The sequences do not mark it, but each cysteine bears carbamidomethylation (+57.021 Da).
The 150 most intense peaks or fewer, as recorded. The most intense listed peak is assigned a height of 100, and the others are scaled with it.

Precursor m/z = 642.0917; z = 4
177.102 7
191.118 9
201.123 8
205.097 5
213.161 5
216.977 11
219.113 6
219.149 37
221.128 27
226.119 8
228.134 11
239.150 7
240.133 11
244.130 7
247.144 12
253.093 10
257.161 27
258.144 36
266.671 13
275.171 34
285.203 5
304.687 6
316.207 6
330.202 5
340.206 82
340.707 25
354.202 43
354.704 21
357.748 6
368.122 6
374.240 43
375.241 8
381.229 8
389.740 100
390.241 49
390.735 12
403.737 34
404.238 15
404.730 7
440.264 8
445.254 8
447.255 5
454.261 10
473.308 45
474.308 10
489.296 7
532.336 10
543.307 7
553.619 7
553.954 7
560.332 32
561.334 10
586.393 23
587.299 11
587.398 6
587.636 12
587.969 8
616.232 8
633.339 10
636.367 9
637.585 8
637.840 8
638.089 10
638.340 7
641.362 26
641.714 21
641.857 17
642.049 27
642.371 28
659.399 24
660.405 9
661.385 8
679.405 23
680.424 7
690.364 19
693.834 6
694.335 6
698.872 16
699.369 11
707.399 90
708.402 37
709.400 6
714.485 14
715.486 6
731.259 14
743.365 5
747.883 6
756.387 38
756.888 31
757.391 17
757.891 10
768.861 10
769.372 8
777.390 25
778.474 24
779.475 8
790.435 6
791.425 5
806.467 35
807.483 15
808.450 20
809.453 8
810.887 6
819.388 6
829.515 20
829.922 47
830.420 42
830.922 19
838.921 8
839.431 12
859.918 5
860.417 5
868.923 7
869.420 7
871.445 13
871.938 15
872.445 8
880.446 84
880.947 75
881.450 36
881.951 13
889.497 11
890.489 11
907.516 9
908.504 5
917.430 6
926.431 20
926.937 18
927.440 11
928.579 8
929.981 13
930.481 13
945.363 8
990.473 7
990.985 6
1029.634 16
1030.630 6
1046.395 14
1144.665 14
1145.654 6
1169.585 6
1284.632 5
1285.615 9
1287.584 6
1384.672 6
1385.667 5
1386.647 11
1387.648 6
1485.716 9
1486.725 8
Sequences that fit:
  KRGFAFVTFDDHDTVDKIVVQK (confidence 99%)
Theoretical neutral mass: 2564.3387 Da | Mass error: -0.4 ppm | Bond coverage: 18 of 21 | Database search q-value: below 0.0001
Assignments: [(177.102, "internal GF-CO"), (191.118, "internal FA-CO"), (201.123, "internal VT"), (205.097, "internal GF"), (213.161, "internal IV"), (219.113, "internal FA"), (219.149, "internal FV-CO"), (228.134, "internal VQ"), (244.130, "internal DK"), (247.144, "internal FV"), (253.093, "internal DH"), (257.161, "y2-H2O"), (258.144, "y2-NH3"), (275.171, "y2"), (285.203, "b2"), (354.202, "b6++"), (354.704, "b6++ isotope"), (357.748, "y6++"), (368.122, "internal DDH"), (374.240, "y3"), (375.241, "y3 isotope"), (403.737, "b7++"), (404.238, "b7++ isotope"), (445.254, "b8-H2O++"), (454.261, "b8++"), (473.308, "y4"), (474.308, "y4 isotope"), (489.296, "b4"), (532.336, "a5"), (543.307, "b5-NH3"), (553.619, "y14+++"), (553.954, "y14+++ isotope"), (560.332, "b5"), (561.334, "b5 isotope"), (586.393, "y5"), (587.299, "y15+++"), (587.398, "y5 isotope"), (587.636, "y15+++ isotope"), (587.969, "y15+++ 2nd isotope"), (637.585, "parent-H2O++++"), (637.840, "parent-NH3++++"), (638.089, "parent-NH3++++ isotope"), (638.340, "parent-NH3++++ 2nd isotope"), (679.405, "a6"), (690.364, "b6-NH3"), (698.872, "y12++"), (699.369, "y12++ isotope"), (707.399, "b6"), (708.402, "b6 isotope"), (709.400, "b6 2nd isotope"), (714.485, "y6"), (715.486, "y6 isotope"), (747.883, "y13-NH3++"), (756.387, "y13++"), (756.888, "y13++ isotope"), (757.391, "y13++ 2nd isotope"), (757.891, "y13++ 3rd isotope"), (768.861, "b13++"), (778.474, "a7"), (779.475, "a7 isotope"), (806.467, "b7"), (819.388, "b14++"), (829.515, "y7"), (829.922, "y14++"), (830.420, "y14++ isotope"), (830.922, "y14++ 2nd isotope"), (859.918, "b15-H2O++"), (860.417, "b15-H2O++ isotope"), (868.923, "b15++"), (869.420, "b15++ isotope"), (871.445, "y15-H2O++"), (880.446, "y15++"), (880.947, "y15++ isotope"), (881.450, "y15++ 2nd isotope"), (881.951, "y15++ 3rd isotope"), (889.497, "b8-H2O"), (890.489, "b8-NH3"), (907.516, "b8"), (917.430, "b16-H2O++"), (926.431, "b16++"), (926.937, "b16++ isotope"), (927.440, "b16++ 2nd isotope"), (928.579, "y8"), (929.981, "y16++"), (930.481, "y16++ isotope"), (990.473, "b17++"), (1029.634, "y9"), (1030.630, "y9 isotope"), (1144.665, "y10"), (1284.632, "b11")]

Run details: This sample is of Homo sapiens origin. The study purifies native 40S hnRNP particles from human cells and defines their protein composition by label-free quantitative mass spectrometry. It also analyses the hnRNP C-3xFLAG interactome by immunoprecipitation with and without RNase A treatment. The protease used was trypsin.